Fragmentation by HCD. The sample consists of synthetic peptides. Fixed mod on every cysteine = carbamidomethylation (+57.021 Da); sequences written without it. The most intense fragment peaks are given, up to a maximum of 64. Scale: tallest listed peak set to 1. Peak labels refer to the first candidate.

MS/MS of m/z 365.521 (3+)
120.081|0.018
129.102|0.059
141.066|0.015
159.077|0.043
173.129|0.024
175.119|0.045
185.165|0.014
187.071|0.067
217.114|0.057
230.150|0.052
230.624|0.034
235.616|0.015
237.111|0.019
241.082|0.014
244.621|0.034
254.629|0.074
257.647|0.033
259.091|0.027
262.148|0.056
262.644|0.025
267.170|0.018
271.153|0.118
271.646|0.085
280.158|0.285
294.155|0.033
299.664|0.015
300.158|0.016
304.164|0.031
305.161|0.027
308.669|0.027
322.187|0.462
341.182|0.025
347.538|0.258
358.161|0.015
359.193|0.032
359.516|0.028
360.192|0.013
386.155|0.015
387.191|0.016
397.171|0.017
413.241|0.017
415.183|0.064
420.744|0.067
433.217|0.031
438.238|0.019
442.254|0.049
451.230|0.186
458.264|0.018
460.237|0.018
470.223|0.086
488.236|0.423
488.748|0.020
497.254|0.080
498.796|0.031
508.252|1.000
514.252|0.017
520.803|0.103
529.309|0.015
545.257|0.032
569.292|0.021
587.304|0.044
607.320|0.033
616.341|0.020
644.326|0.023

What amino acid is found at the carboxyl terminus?
Residue: arginine (R).

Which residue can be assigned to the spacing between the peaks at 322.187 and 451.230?
Observed 129.043, residue mass 129.043, matched to glutamate (E).

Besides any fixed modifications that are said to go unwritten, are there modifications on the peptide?
No reportable modification.

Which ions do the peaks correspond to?
175.119 y1; 322.187 y2; 451.230 y3; 508.252 y4; 254.629 y4 2+; 607.320 y5; 304.164 y5 2+; 497.254 y8 2+; 230.150 b2; 359.193 b3; 488.236 b4; 244.621 b4 2+; 587.304 b5; 294.155 b5 2+; 644.326 b6; 387.191 b7 2+; 305.161 y2-NH3; 433.217 y3-H2O; 217.114 y3-H2O 2+; 341.182 b3-H2O; 470.223 b4-H2O; 235.616 b4-H2O 2+; 569.292 b5-H2O; 460.237 a4; 359.516 parent-H2O 3+; 159.077 int. GE-CO; 187.071 int. GE; 241.082 int. EE-H2O; 259.091 int. EE; 358.161 int. EEV; 415.183 int. EEVG; 120.081 imm F

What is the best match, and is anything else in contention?
TKEEVGEFR - confident

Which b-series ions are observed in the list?
b2, b3, b4, b5, b6 and b7.

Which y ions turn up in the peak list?
y1, y2, y3, y4, y5 and y8.

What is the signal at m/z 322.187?
For m/z 322.187, the assignment is y2: the last 2 residues (FR), charge 1+.